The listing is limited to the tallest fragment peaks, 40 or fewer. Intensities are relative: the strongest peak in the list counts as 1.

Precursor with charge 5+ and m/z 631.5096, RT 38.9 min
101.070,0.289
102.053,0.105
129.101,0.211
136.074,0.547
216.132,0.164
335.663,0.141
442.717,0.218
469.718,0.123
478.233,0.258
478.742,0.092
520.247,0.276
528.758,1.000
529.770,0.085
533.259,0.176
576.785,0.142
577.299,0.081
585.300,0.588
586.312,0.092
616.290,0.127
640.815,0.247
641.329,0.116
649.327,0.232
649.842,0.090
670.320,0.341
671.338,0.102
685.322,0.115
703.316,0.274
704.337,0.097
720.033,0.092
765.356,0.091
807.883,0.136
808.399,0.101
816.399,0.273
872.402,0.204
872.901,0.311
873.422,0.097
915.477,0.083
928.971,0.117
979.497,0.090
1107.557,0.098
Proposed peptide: SKAEAESLYQSKYEELQITAGR(cit)HGDSVR, good
Chemical formula: C134H213N39O49; Calculated monoisotopic mass: 3152.5374 Da; Explained intensity: 77%; Backbone bonds with an ion: 13 of 27; Precursor neutral mass: 3152.512 Da
Labelled peaks: {"imm Q": 101.070, "imm E": 102.053, "imm Y": 136.074, "b2": 216.132, "y6++": 335.663, "y8++": 442.717, "y9-NH3++": 469.718, "y9++": 478.233, "y10-NH3++": 520.247, "y10++": 528.758, "y5": 533.259, "y11-NH3++": 576.785, "y11++": 585.300, "b6": 616.290, "y12-NH3++": 640.815, "y12++": 649.327, "y6": 670.320, "b7": 703.316, "b14++": 807.883, "b8": 816.399, "b15++": 872.402, "b15++ isotope": 872.901}

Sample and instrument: Sample origin: Homo sapiens. Proteins were subjected to digestion with trypsin. The data were collected using HCD fragmentation.